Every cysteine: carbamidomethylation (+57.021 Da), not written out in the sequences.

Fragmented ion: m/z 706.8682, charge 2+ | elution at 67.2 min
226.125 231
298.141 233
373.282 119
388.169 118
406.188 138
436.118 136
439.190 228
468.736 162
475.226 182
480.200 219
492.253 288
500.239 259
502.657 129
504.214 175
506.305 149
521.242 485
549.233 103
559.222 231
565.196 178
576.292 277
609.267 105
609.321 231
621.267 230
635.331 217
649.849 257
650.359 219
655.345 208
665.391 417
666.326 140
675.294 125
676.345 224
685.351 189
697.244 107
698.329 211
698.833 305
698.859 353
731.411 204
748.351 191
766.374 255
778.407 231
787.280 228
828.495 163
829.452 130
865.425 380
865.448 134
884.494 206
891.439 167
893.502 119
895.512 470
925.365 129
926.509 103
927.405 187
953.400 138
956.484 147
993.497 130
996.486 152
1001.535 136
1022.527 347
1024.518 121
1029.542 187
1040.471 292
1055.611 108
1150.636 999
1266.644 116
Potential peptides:
1. N[Deamidated]FKEIDEYLLK [0.45]
Annotation: y3 +LLK = 373.282, y5 +EY = 665.391, y7 +ID = 893.502, y8 +E = 1022.527, y9 +K = 1150.636, b6 = 748.351, b8 +EY = 1040.471, b10 +LL = 1266.644

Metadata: Sample organism: Arabidopsis thaliana. The study tests whether a human PCNA nanobody-based chromobody can track the two Arabidopsis PCNA isoforms, and whether AtPCNA1 and AtPCNA2 form a complex. Flower buds from plants expressing PCNA1-TagRFP and from wild-type Col-0 controls were cross-linked and immunoprecipitated with RFP-Trap beads, and the co-purified proteins were identified by mass spectrometry. Buds cross-linked with formaldehyde, nuclear extract sonicated, RFP-Trap magnetic agarose immunoprecipitation, Laemmli elution, methanol precipitation, DTT/iodoacetamide, trypsin digestion; nanoElute 2 with Aurora 25 cm C18 column, 70-min gradient, timsTOF Pro 2 DDA. Experimental condition: material: flower buds; treatment: pull-down with RFP-Trap; extract: formaldehyde cross-linked RFP-Trap immunoprecipitate. Protease: trypsin. Analysis was carried out on timsTOF Pro 2.